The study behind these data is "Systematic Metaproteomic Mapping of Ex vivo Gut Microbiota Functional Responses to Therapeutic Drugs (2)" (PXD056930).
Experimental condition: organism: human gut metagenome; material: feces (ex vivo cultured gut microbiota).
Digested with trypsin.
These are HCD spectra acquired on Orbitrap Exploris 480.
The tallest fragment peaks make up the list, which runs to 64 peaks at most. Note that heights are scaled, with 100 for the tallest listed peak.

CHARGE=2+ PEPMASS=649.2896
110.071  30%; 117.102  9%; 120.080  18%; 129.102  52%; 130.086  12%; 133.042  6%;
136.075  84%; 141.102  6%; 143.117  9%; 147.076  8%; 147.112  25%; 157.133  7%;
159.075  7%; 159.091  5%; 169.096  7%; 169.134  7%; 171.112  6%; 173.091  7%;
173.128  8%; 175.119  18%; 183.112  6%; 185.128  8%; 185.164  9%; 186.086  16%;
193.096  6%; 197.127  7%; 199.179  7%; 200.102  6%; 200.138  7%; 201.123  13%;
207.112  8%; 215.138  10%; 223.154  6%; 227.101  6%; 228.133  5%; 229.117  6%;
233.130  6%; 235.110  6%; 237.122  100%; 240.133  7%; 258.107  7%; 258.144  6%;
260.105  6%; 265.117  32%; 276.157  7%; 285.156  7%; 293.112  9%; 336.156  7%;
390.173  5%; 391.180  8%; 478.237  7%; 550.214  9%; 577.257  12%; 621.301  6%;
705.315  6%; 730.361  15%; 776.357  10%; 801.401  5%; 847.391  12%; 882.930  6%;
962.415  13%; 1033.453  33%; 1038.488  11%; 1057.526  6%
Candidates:
- TYADAAQWDEK, firm
Calculated monoisotopic mass: 1296.5622 Da; Mass error: +1.8 ppm; Matched intensity: 53%; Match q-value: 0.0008; Observed mass: 1296.565 Da; Peptide ends: one end was not made by the enzyme
Peaks accounted for: 147.112: y1; 276.157: y2; 391.180: y3; 577.257: y4; 705.315: y5; 776.357: y6; 847.391: y7; 962.415: y8; 1033.453: y9; 265.117: b2; 336.156: b3; 129.102: y1-H2O; 130.086: y1-NH3; 258.144: y2-H2O; 237.122: a2; 200.102: internal-AQ; 258.107: internal-ADA; 136.075: imm Y; 159.091: imm W